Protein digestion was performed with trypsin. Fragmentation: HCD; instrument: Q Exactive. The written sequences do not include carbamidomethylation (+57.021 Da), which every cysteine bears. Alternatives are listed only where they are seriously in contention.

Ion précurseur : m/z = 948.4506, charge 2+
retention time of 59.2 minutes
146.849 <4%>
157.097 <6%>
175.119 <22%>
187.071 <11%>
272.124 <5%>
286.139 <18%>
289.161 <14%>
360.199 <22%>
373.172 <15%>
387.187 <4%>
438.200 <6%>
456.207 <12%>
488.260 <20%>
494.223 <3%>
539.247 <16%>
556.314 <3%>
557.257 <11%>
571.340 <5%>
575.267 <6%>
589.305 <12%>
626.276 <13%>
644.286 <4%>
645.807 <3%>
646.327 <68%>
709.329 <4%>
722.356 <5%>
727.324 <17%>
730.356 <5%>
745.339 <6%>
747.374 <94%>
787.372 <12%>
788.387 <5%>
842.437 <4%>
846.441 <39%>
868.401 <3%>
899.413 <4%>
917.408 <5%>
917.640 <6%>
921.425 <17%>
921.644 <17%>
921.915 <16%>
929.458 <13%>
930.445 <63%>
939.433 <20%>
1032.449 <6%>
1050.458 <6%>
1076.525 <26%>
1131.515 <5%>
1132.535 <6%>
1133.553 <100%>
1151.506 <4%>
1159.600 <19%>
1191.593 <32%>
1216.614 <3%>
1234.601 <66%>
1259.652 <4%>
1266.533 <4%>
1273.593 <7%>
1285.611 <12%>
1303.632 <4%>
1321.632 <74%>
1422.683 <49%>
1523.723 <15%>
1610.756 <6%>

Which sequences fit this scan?
VGESTTSTGQ[Deamidated]TVTGTQANR
P(correct): 95%
Other possibilities: n/a

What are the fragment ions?
157.10 b(2)
175.12 y(1)
187.07 int GE
286.14 b(3)
289.16 y(2)
360.20 y(3)
373.17 b(4)
387.19 int GQ[Deamidated]TV
456.21 b(5)-H2O
488.26 y(4)
557.26 b(6)-H2O
575.27 b(6)
589.31 y(5)
644.29 b(7)-H2O
646.33 y(6)
745.34 b(8)-H2O
747.37 y(7)
846.44 y(8)
1032.45 b(11)-H2O
1050.46 b(11)
1076.53 y(10)
1131.52 b(12)-H2O
1133.55 y(11)
1234.60 y(12)
1303.63 y(13)-H2O
1321.63 y(13)
1422.68 y(14)
1523.72 y(15)
1610.76 y(16)

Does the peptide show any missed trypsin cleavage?
None.